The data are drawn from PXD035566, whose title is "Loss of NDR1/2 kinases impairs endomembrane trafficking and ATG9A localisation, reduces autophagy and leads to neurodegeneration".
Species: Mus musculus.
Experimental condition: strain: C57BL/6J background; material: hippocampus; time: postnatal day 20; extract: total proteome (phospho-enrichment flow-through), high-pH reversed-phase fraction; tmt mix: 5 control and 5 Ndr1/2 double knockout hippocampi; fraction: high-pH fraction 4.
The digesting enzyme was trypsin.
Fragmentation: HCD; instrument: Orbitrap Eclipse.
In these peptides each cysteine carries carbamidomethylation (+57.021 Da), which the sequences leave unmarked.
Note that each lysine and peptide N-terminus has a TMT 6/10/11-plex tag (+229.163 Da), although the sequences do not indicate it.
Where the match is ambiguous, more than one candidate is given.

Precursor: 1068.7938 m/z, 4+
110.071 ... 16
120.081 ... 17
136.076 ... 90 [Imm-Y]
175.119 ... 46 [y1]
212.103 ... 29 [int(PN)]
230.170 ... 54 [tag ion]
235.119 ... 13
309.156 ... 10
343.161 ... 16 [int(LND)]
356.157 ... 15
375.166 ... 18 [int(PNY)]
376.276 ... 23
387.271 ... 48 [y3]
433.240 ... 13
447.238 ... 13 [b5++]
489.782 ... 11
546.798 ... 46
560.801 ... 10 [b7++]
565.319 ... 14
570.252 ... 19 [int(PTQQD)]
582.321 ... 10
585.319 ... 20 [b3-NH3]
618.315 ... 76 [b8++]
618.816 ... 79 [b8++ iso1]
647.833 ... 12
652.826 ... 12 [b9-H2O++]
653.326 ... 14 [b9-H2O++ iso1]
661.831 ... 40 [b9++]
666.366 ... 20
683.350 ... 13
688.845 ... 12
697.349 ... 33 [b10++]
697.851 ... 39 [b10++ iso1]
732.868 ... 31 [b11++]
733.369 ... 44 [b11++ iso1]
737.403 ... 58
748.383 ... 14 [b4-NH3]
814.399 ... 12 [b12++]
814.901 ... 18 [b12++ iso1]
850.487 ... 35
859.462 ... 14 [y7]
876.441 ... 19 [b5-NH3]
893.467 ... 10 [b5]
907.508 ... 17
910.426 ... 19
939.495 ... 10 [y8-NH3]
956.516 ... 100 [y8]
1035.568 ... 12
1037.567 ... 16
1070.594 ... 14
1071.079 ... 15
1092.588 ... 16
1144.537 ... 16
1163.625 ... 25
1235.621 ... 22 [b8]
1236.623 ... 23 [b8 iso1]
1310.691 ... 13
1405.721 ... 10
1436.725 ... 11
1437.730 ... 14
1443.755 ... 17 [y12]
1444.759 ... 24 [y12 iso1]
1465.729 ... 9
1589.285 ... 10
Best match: SREYQLNDSAAYYLNDLDRIAQPNYIPTQQDVLR
Assignment confidence: high
Calculated monoisotopic mass: 4271.1450 Da | Error: +0.3 ppm | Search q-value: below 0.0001 | Source protein: Guanine nucleotide-binding protein G(i) subunit alpha-1 (Gnai1, B2RSH2) | Taxon: Mus musculus | Neutral mass: 4271.146 Da | Residues the ladder does not order: S1-Q5, L6-N7, Y13-Q22, P23-I26, T28-D31, V32-L33